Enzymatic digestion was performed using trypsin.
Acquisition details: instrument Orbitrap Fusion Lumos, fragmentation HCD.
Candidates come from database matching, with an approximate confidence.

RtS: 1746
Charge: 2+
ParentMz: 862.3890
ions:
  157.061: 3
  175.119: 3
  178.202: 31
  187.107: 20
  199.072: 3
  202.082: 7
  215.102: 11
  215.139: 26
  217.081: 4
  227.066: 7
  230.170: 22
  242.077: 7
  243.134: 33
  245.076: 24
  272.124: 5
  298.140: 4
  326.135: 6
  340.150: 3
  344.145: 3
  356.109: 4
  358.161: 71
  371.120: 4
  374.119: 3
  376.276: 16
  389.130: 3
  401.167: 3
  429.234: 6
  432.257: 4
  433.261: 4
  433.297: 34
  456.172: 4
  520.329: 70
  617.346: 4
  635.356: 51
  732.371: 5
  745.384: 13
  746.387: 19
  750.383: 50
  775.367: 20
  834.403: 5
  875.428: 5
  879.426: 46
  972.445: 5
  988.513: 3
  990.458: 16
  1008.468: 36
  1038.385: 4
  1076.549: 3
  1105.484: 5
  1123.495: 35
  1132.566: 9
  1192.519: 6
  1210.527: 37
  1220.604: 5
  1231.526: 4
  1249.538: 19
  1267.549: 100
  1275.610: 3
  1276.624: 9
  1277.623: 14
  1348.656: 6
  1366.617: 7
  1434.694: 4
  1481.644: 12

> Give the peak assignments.
376.276 (y1), 433.297 (y2), 520.329 (y3), 635.356 (y4), 750.383 (y5), 879.426 (y6), 1008.468 (y7), 1123.495 (y8), 1210.527 (y9), 1267.549 (y10), 1366.617 (y11), 1481.644 (y12), 243.134 (b2), 358.161 (b3), 617.346 (y4-H2O), 732.371 (y5-H2O), 990.458 (y7-H2O), 1105.484 (y8-H2O), 1192.519 (y9-H2O), 1249.538 (y10-H2O), 340.150 (b3-H2O), 215.139 (a2), 187.107 (DV-CO internal), 215.102 (DV internal), 217.081 (ED-CO internal), 227.066 (ED-H2O internal), 245.076 (ED internal), 272.124 (DVG internal), 326.135 (EDV-H2O internal), 344.145 (EDV internal), 356.109 (DEE-H2O internal), 374.119 (DEE internal), 389.130 (GSDE internal), 401.167 (EDVG internal), 230.170 (cleaved tag)

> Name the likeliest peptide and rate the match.
IEDVGSDEEDDSGK(+229.16), probability 0.99

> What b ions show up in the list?
b2 and b3.

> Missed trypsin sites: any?
Zero.